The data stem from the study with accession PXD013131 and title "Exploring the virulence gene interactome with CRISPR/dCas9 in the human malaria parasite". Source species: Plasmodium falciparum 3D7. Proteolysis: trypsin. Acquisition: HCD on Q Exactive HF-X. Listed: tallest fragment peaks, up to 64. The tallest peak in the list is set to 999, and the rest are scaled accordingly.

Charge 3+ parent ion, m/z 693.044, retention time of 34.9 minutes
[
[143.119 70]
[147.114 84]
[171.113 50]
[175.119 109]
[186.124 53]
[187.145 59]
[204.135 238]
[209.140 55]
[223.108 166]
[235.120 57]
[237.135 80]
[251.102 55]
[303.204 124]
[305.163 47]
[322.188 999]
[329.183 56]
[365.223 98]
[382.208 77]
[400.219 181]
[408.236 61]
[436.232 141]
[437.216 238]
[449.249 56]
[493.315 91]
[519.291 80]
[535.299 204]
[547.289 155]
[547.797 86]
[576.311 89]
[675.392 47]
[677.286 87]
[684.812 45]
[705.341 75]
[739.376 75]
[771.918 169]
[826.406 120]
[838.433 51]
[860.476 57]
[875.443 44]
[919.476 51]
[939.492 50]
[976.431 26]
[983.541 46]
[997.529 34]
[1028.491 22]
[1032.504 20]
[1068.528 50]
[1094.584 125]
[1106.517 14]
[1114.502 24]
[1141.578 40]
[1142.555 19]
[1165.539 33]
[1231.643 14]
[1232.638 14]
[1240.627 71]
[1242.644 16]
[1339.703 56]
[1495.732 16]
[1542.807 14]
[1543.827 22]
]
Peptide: VAQHVPTLHPHSEELVVGK
Estimated confidence: very strong
Mods: none; Theoretical neutral mass: 2076.1116 Da; Bonds covered: 11 of 18; Taxon: Plasmodium falciparum; Observed mass: 2076.110 Da
Interpreted peaks:
- y1, 147.114
- y2, 204.135
- y3, 303.204
- y8, 860.476
- y9, 997.529
- y10, 1094.584
- y10++, 547.797
- y11, 1231.643
- y14, 1542.807
- y14++, 771.918
- b2, 171.113
- b4, 436.232
- b5, 535.299
- b9, 983.541
- b15++, 838.433
- y2-H2O, 186.124
- a2, 143.119
- a4, 408.236
- int PTLH, 449.249
- y11 iso1, 1232.638